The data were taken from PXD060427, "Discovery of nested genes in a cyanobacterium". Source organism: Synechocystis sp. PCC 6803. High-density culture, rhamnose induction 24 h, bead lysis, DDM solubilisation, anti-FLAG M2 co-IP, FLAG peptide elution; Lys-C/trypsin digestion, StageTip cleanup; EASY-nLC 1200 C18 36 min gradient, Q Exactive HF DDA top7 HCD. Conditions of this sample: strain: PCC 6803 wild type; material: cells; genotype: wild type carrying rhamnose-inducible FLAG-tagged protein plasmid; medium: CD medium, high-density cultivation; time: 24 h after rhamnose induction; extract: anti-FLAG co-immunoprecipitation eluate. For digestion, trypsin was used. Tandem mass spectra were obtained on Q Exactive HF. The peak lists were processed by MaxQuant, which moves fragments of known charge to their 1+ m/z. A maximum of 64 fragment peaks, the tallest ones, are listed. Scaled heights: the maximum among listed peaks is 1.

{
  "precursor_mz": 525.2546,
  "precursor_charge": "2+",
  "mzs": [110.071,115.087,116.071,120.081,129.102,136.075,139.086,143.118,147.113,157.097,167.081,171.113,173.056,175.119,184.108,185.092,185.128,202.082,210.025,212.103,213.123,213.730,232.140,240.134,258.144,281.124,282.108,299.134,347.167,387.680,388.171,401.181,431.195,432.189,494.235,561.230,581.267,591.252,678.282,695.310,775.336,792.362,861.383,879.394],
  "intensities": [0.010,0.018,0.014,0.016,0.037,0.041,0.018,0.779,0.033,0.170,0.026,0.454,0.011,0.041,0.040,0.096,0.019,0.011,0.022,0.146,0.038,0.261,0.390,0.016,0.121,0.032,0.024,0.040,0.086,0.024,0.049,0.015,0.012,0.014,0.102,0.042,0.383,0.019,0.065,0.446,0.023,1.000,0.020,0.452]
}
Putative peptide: GISPNSFDGR
P(correct): 0.99
Mods: none; Elemental formula: C44H68N14O16; Calculated mass: 1048.4938 Da; Matched intensity: 90%; Backbone bonds with an ion: 8 of 9; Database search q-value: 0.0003; From protein: Large ribosomal subunit protein uL5 (rplE, P73308); Position in protein: 117-126; Protein's organism: Synechocystis sp.
Ions assigned: 120.081 F immonium, 143.118 a2, 157.097 internal SP-CO, 167.081 internal SP-H2O, 171.113 b2, 173.056 internal DG, 175.119 y1, 184.108 internal PN-CO, 185.092 internal SP, 202.082 internal NS, 212.103 internal PN, 232.140 y2, 240.134 b3-H2O, 258.144 b3, 281.124 internal SPN-H2O, 299.134 internal SPN, 347.167 y3, 387.680 y7-H2O²⁺, 388.171 y7-NH3²⁺, 431.195 y8-H2O²⁺, 494.235 y4, 561.230 internal PNSFD, 581.267 y5, 678.282 y6-NH3, 695.310 y6, 775.336 y7-NH3, 792.362 y7, 861.383 y8-H2O, 879.394 y8